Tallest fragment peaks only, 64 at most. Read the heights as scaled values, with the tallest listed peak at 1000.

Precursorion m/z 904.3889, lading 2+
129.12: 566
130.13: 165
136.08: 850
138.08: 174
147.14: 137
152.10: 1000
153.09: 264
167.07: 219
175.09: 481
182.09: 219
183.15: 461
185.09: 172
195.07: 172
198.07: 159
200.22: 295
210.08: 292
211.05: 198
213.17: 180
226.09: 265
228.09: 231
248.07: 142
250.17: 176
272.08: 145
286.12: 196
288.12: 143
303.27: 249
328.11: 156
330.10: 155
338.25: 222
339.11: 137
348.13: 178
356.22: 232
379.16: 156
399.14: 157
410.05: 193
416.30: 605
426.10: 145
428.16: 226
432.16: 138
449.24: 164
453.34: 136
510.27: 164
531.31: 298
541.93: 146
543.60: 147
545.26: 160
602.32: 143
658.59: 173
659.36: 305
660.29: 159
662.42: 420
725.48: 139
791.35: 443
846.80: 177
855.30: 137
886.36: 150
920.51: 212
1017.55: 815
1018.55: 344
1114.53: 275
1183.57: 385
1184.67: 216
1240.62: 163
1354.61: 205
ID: QVQNGPS(ph)PEEMDIQR (0.99)
Molecular formula: C70H115N22O30PS | Bond coverage: 9 of 14
Fragment assignments: y1 (175.09) | a2 (200.22) | b2-H2O (210.08) | b2 (228.09) | y2-NH3 (286.12) | y2 (303.27) | a3 (328.11) | b3-H2O (338.25) | b3 (356.22) | y3 (416.30) | b4-NH3 (453.34) | b5-NH3 (510.27) | y4 (531.31) | y5 (662.42) | y6 or b7 (791.35) | y7 (920.51) | y8 (1017.55) | y8 iso1 (1018.55) | y10-H3PO4 (1183.57) | y11-H3PO4 (1240.62) | y12-H3PO4 (1354.61)

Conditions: Sample: Mus musculus. Instrument | Orbitrap Fusion Lumos. Fragment masses are of low resolution, good to about 0.5 m/z.